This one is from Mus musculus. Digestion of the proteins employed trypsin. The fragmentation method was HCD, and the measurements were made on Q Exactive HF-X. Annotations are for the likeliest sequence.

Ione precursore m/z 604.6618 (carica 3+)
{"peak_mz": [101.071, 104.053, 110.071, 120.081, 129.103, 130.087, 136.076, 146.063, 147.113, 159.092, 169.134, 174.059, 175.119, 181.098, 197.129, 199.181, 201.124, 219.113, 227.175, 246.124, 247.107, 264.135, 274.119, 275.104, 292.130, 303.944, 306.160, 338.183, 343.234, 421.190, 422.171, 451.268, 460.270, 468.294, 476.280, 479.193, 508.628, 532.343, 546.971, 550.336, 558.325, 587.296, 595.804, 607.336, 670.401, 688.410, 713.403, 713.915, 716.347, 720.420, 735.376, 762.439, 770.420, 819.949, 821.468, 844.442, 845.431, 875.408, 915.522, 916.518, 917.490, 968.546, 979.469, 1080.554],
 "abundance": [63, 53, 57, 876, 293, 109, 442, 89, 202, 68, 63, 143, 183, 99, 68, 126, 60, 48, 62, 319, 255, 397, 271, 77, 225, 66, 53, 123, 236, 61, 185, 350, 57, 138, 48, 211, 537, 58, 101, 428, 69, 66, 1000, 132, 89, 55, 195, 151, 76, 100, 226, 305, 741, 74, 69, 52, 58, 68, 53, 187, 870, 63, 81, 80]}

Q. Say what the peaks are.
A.
147.113: y1
343.234: y3
716.347: y6
844.442: y7
460.270: b4
607.336: b5
720.420: b6
821.468: b7
735.376: b12++
129.103: y1-H2O
130.087: y1-NH3
120.081: imm F

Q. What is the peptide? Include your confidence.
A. RGFVFITFKEEDPVK (very high)

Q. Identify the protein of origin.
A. Heterogeneous nuclear ribonucleoprotein A/B (Hnrnpab, Q99020), residues 200 to 214.

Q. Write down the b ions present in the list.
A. b4, b5, b6, b7 and b12.

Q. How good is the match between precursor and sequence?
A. Using the theoretical m/z of 604.6612, one obtains an error of +1.0 ppm.